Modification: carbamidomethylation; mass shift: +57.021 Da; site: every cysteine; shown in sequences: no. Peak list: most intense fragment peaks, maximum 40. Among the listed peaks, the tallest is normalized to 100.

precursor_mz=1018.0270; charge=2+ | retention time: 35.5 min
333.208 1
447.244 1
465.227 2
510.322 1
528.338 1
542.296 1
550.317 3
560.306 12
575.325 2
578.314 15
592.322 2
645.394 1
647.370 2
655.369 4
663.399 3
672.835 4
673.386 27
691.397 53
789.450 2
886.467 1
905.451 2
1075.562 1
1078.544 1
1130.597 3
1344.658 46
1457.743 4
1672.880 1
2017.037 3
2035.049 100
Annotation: {"333.208": "y3", "905.451": "y9", "1075.562": "y11", "1344.658": "y14", "672.835": "y14^2", "1457.743": "y15", "465.227": "b4", "578.314": "b5", "691.397": "b6", "1130.597": "b11", "560.306": "b5-H2O", "673.386": "b6-H2O", "550.317": "a5", "663.399": "a6", "2035.049": "precursor"}
ID: YTVTLIPGDGIGAEVSESVK
Estimated probability: 0.90
Calculated mass: 2034.0521 Da | Precursor error: -6.2 ppm | Matched intensity: 92% | Backbone bonds with an ion: 6 of 19 | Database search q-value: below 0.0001 | Protein: Isocitrate dehydrogenase [NAD] subunit 1, mitochondrial (PDIGIT_LOCUS15233, A0A9W4UTF7) | Species: Periconia digitata | Neutral mass: 2034.039 Da

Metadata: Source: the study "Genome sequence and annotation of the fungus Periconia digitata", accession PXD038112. The biological material was derived from Periconia digitata. Mycelium ground in liquid nitrogen, sequential Tris/NaCl/urea/guanidine extraction, reduction, alkylation, trypsin digestion, C18 cleanup; nanoUHPLC timsTOF Pro PASEF DDA, Aurora C18 column, 57 min gradient. Conditions of this sample: strain: Y3 (CNCM I-4278); material: mycelium. The digesting enzyme was trypsin. Spectrometer: timsTOF Pro.